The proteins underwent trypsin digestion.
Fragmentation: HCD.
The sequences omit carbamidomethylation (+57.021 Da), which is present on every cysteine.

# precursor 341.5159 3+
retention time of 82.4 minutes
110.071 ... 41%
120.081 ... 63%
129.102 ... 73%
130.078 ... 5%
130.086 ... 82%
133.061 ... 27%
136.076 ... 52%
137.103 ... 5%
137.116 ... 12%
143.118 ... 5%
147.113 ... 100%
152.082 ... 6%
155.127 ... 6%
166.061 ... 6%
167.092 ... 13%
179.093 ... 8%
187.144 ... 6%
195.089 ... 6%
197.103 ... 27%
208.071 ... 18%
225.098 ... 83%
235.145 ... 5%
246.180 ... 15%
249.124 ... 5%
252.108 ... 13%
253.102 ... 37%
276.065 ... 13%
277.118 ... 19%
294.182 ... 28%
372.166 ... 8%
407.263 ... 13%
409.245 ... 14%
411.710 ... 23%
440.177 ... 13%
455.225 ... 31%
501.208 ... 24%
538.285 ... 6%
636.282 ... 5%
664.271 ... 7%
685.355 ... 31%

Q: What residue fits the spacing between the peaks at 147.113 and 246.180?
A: The interval measures 99.067 and matches valine (V), residue mass 99.068.

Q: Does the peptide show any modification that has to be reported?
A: None to report.

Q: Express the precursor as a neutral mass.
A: By the relation M = (m/z − 1.00728) × 3, M is 1021.526 Da.

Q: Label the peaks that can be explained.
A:
Imm-H	110.071
Imm-F	120.081
y1-H2O	129.102
y1-NH3	130.086
Imm-Y	136.076
y1	147.113
int SH-CO	197.103
int SH	225.098
y2	246.180
int FE-CO	249.124
int FE	277.118
int SHF	372.166
y3	409.245
y6++	411.710
int FEY	440.177
y7++	455.225
int SHFE	501.208
y4	538.285
y5	685.355

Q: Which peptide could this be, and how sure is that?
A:
#1 LSHFEYVK [almost certain]